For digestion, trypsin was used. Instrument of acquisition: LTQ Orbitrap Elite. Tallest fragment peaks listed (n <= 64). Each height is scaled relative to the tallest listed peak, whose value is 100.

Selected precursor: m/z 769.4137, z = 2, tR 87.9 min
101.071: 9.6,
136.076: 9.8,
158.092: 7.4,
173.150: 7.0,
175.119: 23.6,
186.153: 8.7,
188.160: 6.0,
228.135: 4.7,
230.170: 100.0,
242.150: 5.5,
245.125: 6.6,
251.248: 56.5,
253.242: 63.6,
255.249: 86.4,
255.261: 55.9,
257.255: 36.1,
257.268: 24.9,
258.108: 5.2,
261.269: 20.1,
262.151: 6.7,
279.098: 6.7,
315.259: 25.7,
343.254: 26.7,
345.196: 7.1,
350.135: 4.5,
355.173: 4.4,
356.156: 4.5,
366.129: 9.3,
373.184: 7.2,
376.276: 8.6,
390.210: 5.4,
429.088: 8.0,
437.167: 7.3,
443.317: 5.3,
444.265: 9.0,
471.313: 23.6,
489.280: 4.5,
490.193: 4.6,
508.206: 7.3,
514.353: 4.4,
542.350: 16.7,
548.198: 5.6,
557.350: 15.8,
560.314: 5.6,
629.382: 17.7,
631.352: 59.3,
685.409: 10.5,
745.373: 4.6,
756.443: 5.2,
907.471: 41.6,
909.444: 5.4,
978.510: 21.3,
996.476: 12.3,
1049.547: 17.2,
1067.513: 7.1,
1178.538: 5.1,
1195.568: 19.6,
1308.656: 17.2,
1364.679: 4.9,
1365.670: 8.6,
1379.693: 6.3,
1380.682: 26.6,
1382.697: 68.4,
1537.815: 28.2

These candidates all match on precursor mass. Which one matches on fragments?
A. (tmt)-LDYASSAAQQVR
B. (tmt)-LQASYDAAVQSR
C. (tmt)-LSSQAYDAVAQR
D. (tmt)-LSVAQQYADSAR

(B)
Matching the b and y ions to the spectrum gives 3 for A, 17 for B, 3 for C and 3 for D.

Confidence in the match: confident
Explained peaks: imm. Q at 101.071; imm. Y at 136.076; y_1-NH3 at 158.092; y_1 at 175.119; tag ion at 230.170; int(AAV) at 242.150; y_2-NH3 at 245.125; int(DAA) at 258.108; y_2 at 262.151; a_1 at 315.259; b_1 at 343.254; int(YDA) at 350.135; int(SYD) at 366.129; y_3-NH3 at 373.184; y_3 at 390.210; int(ASYD) at 437.167; a_2 at 443.317; b_2 at 471.313; y_4 at 489.280; a_3 at 514.353; b_3 at 542.350; y_5 at 560.314; b_4 at 629.382; y_6 at 631.352; b_6 at 907.471; y_8 at 909.444; b_7 at 978.510; y_9 at 996.476; b_8 at 1049.547; y_10 at 1067.513; y_11-NH3 at 1178.538; y_11 at 1195.568; precursor at 1537.815